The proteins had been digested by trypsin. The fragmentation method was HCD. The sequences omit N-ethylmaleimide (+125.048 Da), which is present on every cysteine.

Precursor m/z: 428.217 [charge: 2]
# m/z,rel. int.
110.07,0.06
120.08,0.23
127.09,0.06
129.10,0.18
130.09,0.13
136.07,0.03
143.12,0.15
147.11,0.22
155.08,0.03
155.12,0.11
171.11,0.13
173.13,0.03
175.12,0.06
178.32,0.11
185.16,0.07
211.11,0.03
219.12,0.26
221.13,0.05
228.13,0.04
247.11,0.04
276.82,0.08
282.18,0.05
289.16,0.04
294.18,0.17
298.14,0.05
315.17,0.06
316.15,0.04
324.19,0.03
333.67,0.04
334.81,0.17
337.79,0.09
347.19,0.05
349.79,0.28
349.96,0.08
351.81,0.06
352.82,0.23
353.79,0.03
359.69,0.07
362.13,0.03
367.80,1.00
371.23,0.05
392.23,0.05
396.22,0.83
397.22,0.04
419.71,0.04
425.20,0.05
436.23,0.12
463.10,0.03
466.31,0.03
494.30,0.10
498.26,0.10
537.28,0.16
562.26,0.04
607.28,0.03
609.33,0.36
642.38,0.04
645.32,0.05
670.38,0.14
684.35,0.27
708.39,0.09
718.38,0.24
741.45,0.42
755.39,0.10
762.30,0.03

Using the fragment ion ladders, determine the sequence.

The neutral mass of the precursor (m/z 428.217, 2+) is 854.419 Da.

From the C-terminus, the y series, with water plus one proton (19.018) as its origin:
y1 147.11: +128.09 = K
y2 294.18: +147.07 = F
y4 494.30: +200.12 = a mass that would fit L/I + S, or T + V
y5 609.33: +115.03 = D
y6 708.39: +99.06 = V
Going from the last y ion to the whole peptide (MH+): 147.04 = M(+15.99)

Take a proton (1.007) as the start and read the b series from the N-terminus:
b2 247.11: +246.10 = a mass that would fit M(+15.99) + V
b3 362.13: +115.02 = D
b5 562.26: +200.13 = a mass that would fit L/I + S, or T + V
From the last b ion up to MH+ less water: 275.16 = a mass that would fit F + K

Putting the steps together: M(ox)VD(200.13 Da)FK. This is not a full sequence.

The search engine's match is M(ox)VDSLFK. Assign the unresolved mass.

200.13 = SL (calculated 200.116)
Peptide mass: 854.421 Da (calculated).

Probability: 99%
Peak annotations: y1 at 147.11, y2 at 294.18, y4 at 494.30, y5 at 609.33, y6 at 708.39, b2 at 247.11, b3 at 362.13, b5 at 562.26, y1-H2O at 129.10, y1-NH3 at 130.09, b3-CH4SO at 298.14, b5-CH4SO at 498.26, b6-CH4SO at 645.32, a2 at 219.12, p-CH4SO 2+ at 396.22, p-NH3 2+ at 419.71, imm. F at 120.08
Apparently also in the isolation window: VAFTFGGR/2 at m/z 427.73, with b2 at 171.11, y1 at 175.12, y3 at 289.16, y4 at 436.23, y5 at 537.28, y6 at 684.35